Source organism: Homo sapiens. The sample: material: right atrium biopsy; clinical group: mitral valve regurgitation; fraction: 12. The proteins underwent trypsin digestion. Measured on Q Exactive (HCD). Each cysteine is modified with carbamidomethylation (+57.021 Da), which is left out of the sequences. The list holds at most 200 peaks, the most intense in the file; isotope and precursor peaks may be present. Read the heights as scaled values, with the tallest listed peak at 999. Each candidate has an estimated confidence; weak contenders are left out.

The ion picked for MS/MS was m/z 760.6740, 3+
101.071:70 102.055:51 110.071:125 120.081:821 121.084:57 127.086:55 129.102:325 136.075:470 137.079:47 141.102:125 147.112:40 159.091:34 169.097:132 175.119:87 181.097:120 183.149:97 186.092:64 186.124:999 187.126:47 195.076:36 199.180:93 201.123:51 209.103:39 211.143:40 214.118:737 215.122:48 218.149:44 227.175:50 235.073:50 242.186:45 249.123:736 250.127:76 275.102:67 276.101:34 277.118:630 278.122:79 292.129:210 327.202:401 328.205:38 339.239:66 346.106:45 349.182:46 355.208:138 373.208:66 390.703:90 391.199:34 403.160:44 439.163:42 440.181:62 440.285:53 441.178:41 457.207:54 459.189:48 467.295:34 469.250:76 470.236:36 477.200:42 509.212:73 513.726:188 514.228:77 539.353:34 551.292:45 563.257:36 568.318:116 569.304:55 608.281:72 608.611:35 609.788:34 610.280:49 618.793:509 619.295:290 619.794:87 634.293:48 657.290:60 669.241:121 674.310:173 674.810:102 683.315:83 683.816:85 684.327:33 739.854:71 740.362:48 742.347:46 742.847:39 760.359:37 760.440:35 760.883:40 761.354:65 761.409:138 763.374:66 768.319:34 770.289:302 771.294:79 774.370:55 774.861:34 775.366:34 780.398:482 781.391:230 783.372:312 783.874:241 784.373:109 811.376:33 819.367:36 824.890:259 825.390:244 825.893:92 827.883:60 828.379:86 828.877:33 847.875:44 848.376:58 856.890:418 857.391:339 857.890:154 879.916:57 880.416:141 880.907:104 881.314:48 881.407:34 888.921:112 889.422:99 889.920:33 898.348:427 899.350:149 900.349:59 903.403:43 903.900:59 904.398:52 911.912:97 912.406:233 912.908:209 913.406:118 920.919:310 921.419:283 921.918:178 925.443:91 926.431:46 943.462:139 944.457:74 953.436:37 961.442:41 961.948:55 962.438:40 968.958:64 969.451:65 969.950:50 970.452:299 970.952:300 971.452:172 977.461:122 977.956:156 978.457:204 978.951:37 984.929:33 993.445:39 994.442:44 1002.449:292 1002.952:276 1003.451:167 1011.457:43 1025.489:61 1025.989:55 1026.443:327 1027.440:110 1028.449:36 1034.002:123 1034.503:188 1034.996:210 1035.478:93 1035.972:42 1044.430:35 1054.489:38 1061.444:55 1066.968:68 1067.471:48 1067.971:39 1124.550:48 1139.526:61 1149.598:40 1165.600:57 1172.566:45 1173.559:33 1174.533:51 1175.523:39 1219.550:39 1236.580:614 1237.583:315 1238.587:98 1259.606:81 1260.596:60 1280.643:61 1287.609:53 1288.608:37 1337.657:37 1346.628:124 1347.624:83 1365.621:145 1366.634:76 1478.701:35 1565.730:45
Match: FEYQM[Oxidation]SLEPIKQTCCSSR [almost certain]
Modified residues: oxidation on M5
Elemental formula: C95H150N26O33S3
Monoisotopic mass: 2279.0021 Da
Precursor mass error: -0.8 ppm
Backbone bonds with an ion: 16 of 17
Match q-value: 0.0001
Protein match: Integrin alpha-1 (ITGA1, P56199)
Order taken from the database: none
Fragment assignments: Imm-Q 101.071, Imm-E 102.055, Imm-F 120.081, Imm-F M+1 121.084, Imm-Y 136.075, Imm-Y M+1 137.079, y1 175.119, internal-PI-CO 183.149, internal-SL 201.123, internal-PI 211.143, internal-M[Oxidation]S 235.073, internal-IK 242.186, a2 249.123, a2 M+1 250.127, internal-QM[Oxidation] 276.101, b2 277.118, b2 M+1 278.122, internal-YQ 292.129, internal-PIK 339.239, y3 349.182, internal-YQM[Oxidation] 439.163, b3 440.181, internal-PIKQ 467.295, internal-M[Oxidation]SLE 477.200, y4 509.212, y8(2+) 513.726, y8(2+) M+1 514.228, y10-H2O(2+) 609.788, y10-NH3(2+) 610.280, y10(2+) 618.793, y10(2+) M+1 619.295, y10(2+) M+2 619.794, y5 669.241, y11-H2O(2+) 674.310, y11-H2O(2+) M+1 674.810, y11(2+) 683.315, y11(2+) M+1 683.816, y12(2+) 739.854, y12(2+) M+1 740.362, y6 770.289, y6 M+1 771.294, y13-H2O(2+) 774.370, y13-NH3(2+) 774.861, y13-NH3(2+) M+1 775.366, y13(2+) 783.372, y13(2+) M+1 783.874, y13(2+) M+2 784.373, y14-CH4SO(2+) 824.890, y14-CH4SO(2+) M+1 825.390, y14-CH4SO(2+) M+2 825.893, y14-NH3(2+) 848.376, y14(2+) 856.890, y14(2+) M+1 857.391, y14(2+) M+2 857.890, y7-NH3 881.314, y15-CH4SO(2+) 888.921, y15-CH4SO(2+) M+1 889.422, y15-CH4SO(2+) M+2 889.920, y7 898.348, y7 M+1 899.350, y7 M+2 900.349, y15-H2O(2+) 911.912, y15-NH3(2+) 912.406, y15-NH3(2+) M+1 912.908, y15-NH3(2+) M+2 913.406, y15(2+) 920.919, y15(2+) M+1 921.419, y15(2+) M+2 921.918, y16-CH4SO(2+) 970.452, y16-CH4SO(2+) M+1 970.952, y16-CH4SO(2+) M+2 971.452, y16-H2O(2+) 993.445, y16(2+) 1002.449, y16(2+) M+1 1002.952, y16(2+) M+2 1003.451, y8 1026.443, y8 M+1 1027.440, y8 M+2 1028.449, b8 1044.430, y17(2+) 1066.968, y17(2+) M+1 1067.471, y17(2+) M+2 1067.971, y9 1139.526, y10-NH3 1219.550, y10 1236.580, y10 M+1 1237.583, y10 M+2 1238.587, y11 1365.621, y11 M+1 1366.634, y12 1478.701, y13 1565.730